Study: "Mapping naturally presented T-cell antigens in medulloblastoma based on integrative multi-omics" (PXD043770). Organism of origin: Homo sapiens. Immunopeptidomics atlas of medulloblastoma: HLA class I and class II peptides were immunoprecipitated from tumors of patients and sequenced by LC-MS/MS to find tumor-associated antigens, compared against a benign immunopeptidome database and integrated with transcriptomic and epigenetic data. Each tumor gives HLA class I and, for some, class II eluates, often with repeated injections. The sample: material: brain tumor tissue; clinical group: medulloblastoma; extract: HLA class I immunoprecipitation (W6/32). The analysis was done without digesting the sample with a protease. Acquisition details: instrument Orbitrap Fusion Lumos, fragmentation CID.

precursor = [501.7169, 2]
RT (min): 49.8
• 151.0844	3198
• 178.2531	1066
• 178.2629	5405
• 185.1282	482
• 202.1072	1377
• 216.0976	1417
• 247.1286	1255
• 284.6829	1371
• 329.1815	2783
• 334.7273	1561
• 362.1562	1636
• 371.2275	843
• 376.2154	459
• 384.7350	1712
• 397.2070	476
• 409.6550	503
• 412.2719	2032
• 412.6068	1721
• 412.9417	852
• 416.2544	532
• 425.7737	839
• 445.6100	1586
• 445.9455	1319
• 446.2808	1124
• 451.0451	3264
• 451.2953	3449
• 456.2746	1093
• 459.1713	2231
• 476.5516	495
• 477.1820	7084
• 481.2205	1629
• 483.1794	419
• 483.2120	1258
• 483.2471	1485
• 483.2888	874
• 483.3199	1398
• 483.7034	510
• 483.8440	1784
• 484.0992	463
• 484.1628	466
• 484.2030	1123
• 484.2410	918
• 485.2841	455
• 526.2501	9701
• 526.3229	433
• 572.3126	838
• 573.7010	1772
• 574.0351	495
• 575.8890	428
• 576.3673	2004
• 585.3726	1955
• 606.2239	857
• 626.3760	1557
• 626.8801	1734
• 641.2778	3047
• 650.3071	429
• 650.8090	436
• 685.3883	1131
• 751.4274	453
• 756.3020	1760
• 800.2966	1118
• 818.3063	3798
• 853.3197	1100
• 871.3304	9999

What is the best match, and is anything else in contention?
1) ALPDEDDDL (confidence 99%)

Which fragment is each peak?
b2 = 185.1282 | y2 = 247.1286 | y3 = 362.1562 | b4 = 397.2070 | y4-H2O = 459.1713 | y4 = 477.1820 | b5 = 526.2501 | y5 = 606.2239 | b6 = 641.2778 | b7 = 756.3020 | y7-H2O = 800.2966 | y7 = 818.3063 | b8-H2O = 853.3197 | b8 = 871.3304

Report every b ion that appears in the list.
b2, b4, b5, b6, b7 and b8.

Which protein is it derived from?
GTP-binding nuclear protein Ran (RAN, P62826), residues 208 to 216.

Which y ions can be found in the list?
y2, y3, y4, y5 and y7.